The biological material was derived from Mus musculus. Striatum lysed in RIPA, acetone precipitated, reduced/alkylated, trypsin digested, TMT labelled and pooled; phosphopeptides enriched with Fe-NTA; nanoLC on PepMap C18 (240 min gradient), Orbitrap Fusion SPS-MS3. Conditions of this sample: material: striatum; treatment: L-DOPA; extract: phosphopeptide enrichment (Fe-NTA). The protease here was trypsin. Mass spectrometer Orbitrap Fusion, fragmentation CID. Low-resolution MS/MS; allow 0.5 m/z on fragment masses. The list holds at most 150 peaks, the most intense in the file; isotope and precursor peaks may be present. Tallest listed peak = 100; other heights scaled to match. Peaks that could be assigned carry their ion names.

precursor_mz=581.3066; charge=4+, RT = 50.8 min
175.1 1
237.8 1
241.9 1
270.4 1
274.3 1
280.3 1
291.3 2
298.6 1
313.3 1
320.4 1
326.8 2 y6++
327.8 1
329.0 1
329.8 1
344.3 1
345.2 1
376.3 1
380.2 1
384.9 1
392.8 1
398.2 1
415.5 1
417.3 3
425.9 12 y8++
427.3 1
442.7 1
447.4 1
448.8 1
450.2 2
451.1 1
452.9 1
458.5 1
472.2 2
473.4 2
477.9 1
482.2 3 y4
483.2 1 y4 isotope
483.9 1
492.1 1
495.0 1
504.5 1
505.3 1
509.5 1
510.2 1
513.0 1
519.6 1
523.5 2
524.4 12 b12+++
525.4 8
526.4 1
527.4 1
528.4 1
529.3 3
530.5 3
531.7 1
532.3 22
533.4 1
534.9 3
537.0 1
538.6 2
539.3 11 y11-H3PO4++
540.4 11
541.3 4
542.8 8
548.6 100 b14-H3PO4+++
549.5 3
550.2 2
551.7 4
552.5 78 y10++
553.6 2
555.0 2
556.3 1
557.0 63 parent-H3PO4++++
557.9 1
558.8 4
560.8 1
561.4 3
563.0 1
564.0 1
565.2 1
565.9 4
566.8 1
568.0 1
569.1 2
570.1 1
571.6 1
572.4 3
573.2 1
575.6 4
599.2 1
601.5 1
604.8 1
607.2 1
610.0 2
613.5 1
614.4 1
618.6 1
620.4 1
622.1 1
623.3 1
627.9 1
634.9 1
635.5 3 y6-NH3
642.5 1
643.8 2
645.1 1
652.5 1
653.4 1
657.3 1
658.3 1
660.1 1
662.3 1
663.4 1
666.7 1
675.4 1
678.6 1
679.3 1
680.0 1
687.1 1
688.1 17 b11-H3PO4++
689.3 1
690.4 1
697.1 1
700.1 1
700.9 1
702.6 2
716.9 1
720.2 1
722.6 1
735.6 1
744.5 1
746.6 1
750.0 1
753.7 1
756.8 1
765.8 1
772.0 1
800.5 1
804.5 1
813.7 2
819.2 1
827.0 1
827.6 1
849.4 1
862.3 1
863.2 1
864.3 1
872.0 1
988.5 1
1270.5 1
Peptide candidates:
* (tmt)-PIRPGHYPASS(ph)PTAVHAVR (confidence 80%)
* (tmt)-PIRPGHYPAS(ph)SPTAVHAVR (confidence 15%)
The fragments leave the site open.
Measured neutral mass: 2321.197 Da